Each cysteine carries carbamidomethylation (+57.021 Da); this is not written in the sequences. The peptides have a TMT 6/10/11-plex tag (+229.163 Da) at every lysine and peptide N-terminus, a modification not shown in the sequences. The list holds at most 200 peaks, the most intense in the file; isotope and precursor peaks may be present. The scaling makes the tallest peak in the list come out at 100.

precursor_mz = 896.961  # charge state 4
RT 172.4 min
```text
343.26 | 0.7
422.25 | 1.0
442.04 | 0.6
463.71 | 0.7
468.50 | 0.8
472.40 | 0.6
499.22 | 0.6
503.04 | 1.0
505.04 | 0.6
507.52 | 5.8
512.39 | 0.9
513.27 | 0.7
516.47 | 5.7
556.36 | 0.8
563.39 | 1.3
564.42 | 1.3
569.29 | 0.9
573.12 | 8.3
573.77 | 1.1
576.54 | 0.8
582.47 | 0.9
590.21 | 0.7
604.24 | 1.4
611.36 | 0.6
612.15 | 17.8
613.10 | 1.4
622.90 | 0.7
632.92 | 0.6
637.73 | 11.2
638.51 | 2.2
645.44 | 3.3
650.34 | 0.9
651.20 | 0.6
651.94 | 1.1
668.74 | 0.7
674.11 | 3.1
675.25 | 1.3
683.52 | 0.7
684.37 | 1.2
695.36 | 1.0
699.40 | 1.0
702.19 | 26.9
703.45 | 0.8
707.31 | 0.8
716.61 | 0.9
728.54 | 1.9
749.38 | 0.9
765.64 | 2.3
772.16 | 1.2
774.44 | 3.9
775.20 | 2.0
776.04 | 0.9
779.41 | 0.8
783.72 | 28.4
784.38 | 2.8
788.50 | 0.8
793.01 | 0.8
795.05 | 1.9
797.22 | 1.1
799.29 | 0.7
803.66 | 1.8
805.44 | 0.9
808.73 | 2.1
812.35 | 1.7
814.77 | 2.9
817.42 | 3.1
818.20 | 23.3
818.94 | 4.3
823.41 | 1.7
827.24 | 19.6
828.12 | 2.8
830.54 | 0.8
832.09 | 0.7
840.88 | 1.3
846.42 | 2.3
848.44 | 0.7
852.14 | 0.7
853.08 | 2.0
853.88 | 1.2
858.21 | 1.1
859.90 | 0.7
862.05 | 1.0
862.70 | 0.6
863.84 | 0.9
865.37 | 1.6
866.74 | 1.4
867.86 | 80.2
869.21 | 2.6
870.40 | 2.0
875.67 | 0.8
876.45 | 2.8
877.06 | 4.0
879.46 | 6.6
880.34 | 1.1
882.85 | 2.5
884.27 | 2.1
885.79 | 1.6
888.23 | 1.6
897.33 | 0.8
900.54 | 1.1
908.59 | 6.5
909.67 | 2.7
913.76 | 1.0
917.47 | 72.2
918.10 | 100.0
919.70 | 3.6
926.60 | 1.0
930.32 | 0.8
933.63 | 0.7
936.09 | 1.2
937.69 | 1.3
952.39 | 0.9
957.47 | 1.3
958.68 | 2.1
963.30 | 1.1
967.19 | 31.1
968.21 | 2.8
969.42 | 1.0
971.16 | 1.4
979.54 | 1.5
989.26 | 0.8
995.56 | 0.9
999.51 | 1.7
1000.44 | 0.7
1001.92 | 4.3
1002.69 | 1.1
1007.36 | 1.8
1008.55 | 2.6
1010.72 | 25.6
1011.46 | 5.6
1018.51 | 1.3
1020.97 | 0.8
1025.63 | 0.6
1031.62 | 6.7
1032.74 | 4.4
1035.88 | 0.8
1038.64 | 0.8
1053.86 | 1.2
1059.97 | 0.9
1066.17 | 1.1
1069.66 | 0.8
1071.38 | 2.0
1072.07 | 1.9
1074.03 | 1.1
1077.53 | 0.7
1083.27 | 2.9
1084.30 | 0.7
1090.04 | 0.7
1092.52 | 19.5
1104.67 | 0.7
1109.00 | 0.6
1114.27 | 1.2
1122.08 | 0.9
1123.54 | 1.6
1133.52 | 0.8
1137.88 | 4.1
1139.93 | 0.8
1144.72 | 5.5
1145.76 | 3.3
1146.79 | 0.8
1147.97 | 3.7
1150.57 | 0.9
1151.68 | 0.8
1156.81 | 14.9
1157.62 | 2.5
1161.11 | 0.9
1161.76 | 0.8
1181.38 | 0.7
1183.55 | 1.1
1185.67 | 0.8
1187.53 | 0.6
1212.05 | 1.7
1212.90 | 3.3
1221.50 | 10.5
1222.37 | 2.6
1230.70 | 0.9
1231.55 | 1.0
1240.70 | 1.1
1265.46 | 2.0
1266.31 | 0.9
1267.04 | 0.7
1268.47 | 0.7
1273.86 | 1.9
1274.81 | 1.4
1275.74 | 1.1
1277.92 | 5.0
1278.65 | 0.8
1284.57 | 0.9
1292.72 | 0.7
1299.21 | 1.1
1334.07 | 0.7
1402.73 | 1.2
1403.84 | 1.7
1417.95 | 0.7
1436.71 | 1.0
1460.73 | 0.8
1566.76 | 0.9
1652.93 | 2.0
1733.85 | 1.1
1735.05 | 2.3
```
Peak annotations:
  869.21 y13++
  917.47 y14++
  612.15 y14+++
  967.19 y15++
  1010.72 y16++
  674.11 y16+++
  1156.81 y18++
  1221.50 y19++
  1277.92 y20++
  817.42 b5
  1031.62 b7
  1144.72 b8
  573.12 b8++
  637.73 b9++
  783.72 b11++
  1652.93 b12
  827.24 b12++
  876.45 b13++
  867.86 b13-H2O++
  702.19 b10++ or b4
  1032.74 b7 13C
  1145.76 b8 13C
Peptide: IVLFDTLLEEYSVPNKDNQEESGMEAR
Chance of being right: 99%
Modifications: only the fixed ones | Chemical formula: C151[13C]8H252N36[15N]2O53S | Calculated monoisotopic mass: 3583.8122 Da | Backbone bonds with an ion: 8 of 26 | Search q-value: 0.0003 | Source protein: CAAX prenyl protease 1 homolog (Zmpste24, Q80W54) | Position in protein: 277-303 | Species: Mus musculus | Order taken from the database: I1-D5, T6-L7, E10-Y11, N15-R27

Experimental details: Species of origin: Mus musculus. Conditions of this sample: strain: NIH3T3; material: cell lysate; extract: biotinylated 20(S)-hydroxycholesterol probe pulldown; method: TMT6plex labelling, real-time search. Digestion was done with trypsin. Tandem mass spectra were obtained by CID. Low-resolution MS/MS; allow 0.5 m/z on fragment masses.